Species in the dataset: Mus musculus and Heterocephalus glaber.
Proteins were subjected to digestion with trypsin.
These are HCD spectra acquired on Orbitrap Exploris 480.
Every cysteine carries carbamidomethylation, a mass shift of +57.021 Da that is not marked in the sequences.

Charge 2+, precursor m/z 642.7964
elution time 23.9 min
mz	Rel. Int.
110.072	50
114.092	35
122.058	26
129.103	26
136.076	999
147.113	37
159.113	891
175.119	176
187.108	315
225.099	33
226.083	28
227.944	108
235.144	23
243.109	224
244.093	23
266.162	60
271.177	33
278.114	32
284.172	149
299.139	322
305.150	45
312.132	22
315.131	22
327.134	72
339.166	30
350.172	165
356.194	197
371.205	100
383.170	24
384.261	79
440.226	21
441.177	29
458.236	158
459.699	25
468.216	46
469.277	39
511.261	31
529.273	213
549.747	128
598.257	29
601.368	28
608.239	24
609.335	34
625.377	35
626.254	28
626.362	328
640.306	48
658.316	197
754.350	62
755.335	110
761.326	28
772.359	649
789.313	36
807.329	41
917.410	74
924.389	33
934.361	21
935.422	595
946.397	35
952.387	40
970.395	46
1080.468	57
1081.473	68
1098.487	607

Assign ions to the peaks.
* 136.08 = Imm-Y
* 159.11 = a2
* 772.36 = y7
* 1098.49 = y9
* 935.42 = y8
* 299.14 = internal-YY-CO
* 187.11 = b2
* 529.27 = y5
* 658.32 = y6
* 350.17 = b3
* 458.24 = y4
* 284.17 = y2
* 549.75 = y9++
* 755.34 = y7-NH3
* 371.21 = y3
* 917.41 = y8-H2O
* 327.13 = internal-YY
* 1081.47 = y9-H2O 13C
* 754.35 = y7-H2O
* 266.16 = y2-H2O
* 1080.47 = y9-H2O
* 110.07 = Imm-H
* 640.31 = y6-H2O
* 468.22 = y8++
* 147.11 = y1
* 225.10 = internal-SH
* 278.11 = internal-YN
* 511.26 = y5-H2O
* 441.18 = internal-YYN
* 226.08 = internal-NE-H2O
* 129.10 = y1-H2O
* 459.70 = y8-NH3++
* 383.17 = internal-ASSH
* 244.09 = internal-NE
* 312.13 = internal-SSH
* 315.13 = internal-NEA
* 440.23 = y4-H2O

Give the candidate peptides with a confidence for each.
SVYYNEASSHK [confident, 99%]